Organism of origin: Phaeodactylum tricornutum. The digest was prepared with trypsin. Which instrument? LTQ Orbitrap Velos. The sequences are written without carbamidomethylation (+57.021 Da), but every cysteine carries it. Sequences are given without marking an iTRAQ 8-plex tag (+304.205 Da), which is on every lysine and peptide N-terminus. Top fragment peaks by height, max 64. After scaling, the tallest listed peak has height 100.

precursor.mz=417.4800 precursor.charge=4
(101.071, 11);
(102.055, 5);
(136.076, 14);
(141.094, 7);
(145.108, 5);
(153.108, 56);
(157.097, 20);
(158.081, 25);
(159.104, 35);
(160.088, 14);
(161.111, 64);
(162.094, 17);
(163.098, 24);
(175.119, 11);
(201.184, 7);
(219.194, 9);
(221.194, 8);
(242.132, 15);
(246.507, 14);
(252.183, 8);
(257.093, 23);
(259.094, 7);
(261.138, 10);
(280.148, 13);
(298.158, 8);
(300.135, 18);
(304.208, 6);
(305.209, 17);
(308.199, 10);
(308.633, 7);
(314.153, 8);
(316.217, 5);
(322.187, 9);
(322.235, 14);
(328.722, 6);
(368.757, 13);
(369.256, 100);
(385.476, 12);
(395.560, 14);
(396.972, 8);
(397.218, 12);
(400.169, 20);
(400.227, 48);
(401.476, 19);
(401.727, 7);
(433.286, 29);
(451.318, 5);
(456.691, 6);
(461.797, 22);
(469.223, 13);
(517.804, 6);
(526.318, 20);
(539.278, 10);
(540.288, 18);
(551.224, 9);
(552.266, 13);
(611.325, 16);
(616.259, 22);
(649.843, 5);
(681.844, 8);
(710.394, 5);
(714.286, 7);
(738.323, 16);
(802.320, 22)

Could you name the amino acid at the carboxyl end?
Arginine (R).

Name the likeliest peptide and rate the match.
KQGEM(ox)M(ox)FR
ID confidence: 99%

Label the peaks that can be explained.
b1^2: 369.256
b2^2: 433.286
y4: 616.259
y6: 802.320
b3^2: 461.797
b4^2: 526.318
p-64^4: 401.476
y6-64: 738.323
y3: 469.223
Imm-Q: 101.071
y1: 175.119
y2: 322.187
p-64^4 M+1: 401.727
y4^2: 308.633
b4-17^2: 517.804
y7-18^2: 456.691
Imm-E: 102.055

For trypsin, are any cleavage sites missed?
1, namely after K1.

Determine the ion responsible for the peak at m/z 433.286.
The peak at m/z 433.286 comes from b2^2, that is, the first 2 residues (KQ), charge 2+.